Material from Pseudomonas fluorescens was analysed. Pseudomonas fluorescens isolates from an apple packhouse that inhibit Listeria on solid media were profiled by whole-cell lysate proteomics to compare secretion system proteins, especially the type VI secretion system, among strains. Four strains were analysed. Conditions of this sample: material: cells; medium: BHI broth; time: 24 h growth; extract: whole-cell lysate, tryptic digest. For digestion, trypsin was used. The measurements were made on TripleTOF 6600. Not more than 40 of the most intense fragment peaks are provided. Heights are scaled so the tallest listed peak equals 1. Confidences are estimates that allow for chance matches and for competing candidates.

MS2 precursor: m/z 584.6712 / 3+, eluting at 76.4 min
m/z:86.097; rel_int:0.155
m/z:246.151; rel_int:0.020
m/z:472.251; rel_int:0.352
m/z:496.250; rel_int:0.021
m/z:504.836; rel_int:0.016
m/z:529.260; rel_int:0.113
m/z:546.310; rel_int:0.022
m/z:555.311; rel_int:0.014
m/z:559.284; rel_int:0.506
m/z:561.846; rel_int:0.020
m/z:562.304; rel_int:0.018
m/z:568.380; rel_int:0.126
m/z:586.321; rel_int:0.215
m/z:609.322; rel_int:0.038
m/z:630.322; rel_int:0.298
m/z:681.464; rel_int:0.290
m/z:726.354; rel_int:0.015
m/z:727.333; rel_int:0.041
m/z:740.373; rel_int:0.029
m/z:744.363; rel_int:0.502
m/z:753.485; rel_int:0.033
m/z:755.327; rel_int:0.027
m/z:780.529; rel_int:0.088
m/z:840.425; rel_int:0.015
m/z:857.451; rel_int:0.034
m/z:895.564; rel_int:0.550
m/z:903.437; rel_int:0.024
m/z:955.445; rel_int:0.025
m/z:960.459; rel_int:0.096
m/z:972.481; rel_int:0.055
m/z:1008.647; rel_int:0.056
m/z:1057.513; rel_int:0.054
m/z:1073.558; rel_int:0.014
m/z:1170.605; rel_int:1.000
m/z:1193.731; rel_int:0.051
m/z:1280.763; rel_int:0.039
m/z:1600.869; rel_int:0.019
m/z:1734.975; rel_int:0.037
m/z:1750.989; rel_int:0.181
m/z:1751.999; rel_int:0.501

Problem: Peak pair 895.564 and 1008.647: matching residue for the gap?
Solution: Gap of 113.083 observed, consistent with residue mass 113.084 for leucine or isoleucine (L/I).

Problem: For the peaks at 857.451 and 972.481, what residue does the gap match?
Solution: Observed difference: 115.030. Matching residue: aspartate (D). Residue mass: 115.027.

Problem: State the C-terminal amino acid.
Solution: Arginine (R)

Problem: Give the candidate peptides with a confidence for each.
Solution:
- AALKAIIVDLNASPEAR	near certain

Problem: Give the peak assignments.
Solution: immonium L/I (86.10), y2 (246.15), y4 (472.25), b10++ (504.84), y5 (559.28), b11++ (561.85), b6 (568.38), y6 (630.32), b7 (681.46), y7-H2O (726.35), y7-NH3 (727.33), y7 (744.36), b8 (780.53), y8-NH3 (840.43), y8 (857.45), b9 (895.56), y9-NH3 (955.45), y9 (972.48), b10 (1008.65), b12 (1193.73), b13 (1280.76), parent (1752.00)

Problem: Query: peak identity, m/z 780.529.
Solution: The m/z 780.529 peak is b8, meaning the first 8 residues (AALKAIIV), charge 1+.

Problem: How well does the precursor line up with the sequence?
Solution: Error in ppm: -1.3 (calculated m/z 584.6720).